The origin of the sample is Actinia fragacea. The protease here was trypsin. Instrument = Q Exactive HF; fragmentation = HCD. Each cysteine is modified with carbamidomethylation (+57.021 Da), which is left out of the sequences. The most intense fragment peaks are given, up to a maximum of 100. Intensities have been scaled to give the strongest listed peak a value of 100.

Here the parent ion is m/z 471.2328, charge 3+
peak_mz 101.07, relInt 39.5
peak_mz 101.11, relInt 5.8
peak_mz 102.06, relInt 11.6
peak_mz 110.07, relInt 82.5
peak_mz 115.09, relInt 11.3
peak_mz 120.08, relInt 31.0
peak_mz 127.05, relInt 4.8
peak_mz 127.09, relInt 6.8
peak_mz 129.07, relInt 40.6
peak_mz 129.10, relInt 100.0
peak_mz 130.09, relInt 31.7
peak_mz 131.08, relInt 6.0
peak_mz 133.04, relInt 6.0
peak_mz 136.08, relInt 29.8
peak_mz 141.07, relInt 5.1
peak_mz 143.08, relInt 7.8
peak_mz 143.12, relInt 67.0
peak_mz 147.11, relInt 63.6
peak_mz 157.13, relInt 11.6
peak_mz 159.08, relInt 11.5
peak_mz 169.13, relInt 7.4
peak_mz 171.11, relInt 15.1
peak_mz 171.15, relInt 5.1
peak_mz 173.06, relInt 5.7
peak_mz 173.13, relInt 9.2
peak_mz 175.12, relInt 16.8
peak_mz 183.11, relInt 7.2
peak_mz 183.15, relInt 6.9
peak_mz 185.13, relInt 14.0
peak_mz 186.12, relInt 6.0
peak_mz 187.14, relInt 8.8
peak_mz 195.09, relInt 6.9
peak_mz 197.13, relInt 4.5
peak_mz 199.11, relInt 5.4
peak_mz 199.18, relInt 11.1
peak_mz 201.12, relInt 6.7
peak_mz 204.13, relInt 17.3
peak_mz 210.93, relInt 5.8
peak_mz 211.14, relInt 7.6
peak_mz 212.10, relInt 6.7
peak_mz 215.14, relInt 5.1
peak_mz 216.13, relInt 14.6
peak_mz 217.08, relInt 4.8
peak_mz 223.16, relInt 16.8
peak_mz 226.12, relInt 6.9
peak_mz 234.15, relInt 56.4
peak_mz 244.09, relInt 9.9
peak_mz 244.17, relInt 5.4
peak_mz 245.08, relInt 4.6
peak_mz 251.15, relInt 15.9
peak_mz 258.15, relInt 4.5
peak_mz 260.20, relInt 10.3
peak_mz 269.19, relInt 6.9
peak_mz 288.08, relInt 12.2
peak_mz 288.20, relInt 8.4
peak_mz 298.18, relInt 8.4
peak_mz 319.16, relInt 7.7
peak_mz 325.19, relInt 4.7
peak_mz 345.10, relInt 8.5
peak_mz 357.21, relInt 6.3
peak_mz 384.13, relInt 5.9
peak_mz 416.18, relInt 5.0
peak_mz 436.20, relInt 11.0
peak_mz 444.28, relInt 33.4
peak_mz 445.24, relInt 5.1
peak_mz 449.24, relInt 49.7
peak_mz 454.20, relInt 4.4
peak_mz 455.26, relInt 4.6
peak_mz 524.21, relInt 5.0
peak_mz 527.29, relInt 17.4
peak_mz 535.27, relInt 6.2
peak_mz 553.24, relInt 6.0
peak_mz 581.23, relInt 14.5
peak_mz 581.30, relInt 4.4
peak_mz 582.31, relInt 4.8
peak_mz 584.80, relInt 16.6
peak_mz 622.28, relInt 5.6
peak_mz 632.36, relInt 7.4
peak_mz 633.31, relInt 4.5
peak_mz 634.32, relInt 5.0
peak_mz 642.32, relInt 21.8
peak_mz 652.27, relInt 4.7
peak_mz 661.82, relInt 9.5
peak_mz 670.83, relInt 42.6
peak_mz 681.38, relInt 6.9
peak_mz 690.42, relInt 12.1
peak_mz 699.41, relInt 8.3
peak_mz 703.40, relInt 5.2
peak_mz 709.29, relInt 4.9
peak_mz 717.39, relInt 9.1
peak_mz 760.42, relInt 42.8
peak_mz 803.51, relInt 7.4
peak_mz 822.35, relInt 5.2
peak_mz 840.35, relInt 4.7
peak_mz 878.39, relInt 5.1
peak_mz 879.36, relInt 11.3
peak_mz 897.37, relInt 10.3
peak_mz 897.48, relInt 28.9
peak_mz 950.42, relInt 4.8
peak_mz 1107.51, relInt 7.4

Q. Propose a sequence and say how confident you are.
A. AGDDGVHGASTPLSK
Match confidence: confident

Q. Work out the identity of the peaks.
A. 129.10 [y1-H2O], 110.07 [imm(H)], 147.11 [y1], 234.15 [y2], 449.24 [y9++], 760.42 [y8], 670.83 [y14++], 129.07 [b2], 101.07 [a2], 444.28 [y4], 130.09 [y1-NH3], 897.48 [y9], 642.32 [y13++], 527.29 [y11++], 584.80 [y12++], 171.11 [int. TP-CO], 216.13 [y2-H2O], 288.08 [int. GDD], 159.08 [int. AS], 244.09 [b3], 661.82 [y14-H2O++], 173.13 [int. LS-CO], 345.10 [int. GDDG], 298.18 [int. PLS], 211.14 [int. PL], 632.36 [y6], 183.11 [int. LS-H2O], 195.09 [int. HG], 183.15 [int. PL-CO], 201.12 [int. LS], 131.08 [int. AS-CO], 101.11 [imm(K)], 173.06 [int. GD], 199.11 [int. TP], 703.40 [y7], 141.07 [int. AS-H2O], 709.29 [b8], 652.27 [b7], 633.31 [y13-H2O++]

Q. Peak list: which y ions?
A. y1, y2, y4, y6, y7, y8, y9, y11, y12, y13 and y14.